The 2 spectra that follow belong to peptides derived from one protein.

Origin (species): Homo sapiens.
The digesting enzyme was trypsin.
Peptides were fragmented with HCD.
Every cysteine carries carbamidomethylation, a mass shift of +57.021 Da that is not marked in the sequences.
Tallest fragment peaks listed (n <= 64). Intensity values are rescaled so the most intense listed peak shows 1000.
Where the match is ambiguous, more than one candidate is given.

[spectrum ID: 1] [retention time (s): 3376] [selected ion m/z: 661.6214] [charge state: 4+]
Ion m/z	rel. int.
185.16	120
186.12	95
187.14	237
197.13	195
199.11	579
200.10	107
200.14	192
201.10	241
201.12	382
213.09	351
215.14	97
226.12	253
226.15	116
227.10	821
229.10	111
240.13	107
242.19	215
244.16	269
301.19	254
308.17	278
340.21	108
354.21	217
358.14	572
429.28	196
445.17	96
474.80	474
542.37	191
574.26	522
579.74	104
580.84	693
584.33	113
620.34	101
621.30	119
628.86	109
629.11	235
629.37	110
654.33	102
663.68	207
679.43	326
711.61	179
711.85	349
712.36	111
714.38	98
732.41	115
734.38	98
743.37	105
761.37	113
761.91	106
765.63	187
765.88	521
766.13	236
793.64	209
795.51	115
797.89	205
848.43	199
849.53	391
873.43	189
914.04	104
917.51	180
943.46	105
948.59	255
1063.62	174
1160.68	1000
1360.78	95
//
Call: MPEMSIKPQKISIPDVGLHLKGPK
Chance of being right: 99%
Annotated peaks: 201.10 -> a2, 226.15 -> y2-H2O, 229.10 -> b2, 244.16 -> y2, 301.19 -> y3, 308.17 -> int. GLH, 340.21 -> y6++, 354.21 -> int. KPQ, 358.14 -> b3, 429.28 -> y4, 445.17 -> int. PEMS, 474.80 -> y9++, 542.37 -> y5, 580.84 -> y11++, 628.86 -> y12-NH3++, 629.37 -> y12-NH3++ isotope, 679.43 -> y6, 848.43 -> b15++, 849.53 -> y8, 914.04 -> y17++, 948.59 -> y9, 1063.62 -> y10, 1160.68 -> y11, 1360.78 -> y13

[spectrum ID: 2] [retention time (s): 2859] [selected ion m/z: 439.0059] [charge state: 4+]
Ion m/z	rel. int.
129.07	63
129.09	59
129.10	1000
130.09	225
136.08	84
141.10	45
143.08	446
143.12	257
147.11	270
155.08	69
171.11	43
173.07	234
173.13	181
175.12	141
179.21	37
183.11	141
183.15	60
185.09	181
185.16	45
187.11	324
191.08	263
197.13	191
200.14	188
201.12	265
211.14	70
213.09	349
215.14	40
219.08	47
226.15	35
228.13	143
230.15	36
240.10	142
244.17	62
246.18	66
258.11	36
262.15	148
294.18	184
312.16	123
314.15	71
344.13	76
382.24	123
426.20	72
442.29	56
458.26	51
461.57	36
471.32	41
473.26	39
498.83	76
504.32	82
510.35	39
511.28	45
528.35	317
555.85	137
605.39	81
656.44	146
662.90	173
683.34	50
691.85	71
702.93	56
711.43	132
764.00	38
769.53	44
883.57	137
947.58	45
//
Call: ISMPDVNLNLKGPKVK
Chance of being right: 99%
Annotated peaks: 129.10 -> y1-H2O, 130.09 -> y1-NH3, 147.11 -> y1, 173.13 -> a2, 183.11 -> b2-H2O, 201.12 -> b2, 246.18 -> y2, 312.16 -> int. PDV, 314.15 -> b3-H2O, 344.13 -> int. MPD, 382.24 -> int. GPKV, 426.20 -> int. PDVN, 442.29 -> y8++, 471.32 -> y4, 498.83 -> y9++, 528.35 -> y5, 555.85 -> y10++, 605.39 -> y11++, 656.44 -> y6, 662.90 -> y12++, 711.43 -> y13++, 769.53 -> y7, 883.57 -> y8

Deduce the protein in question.
Neuroblast differentiation-associated protein AHNAK (AHNAK, Q09666).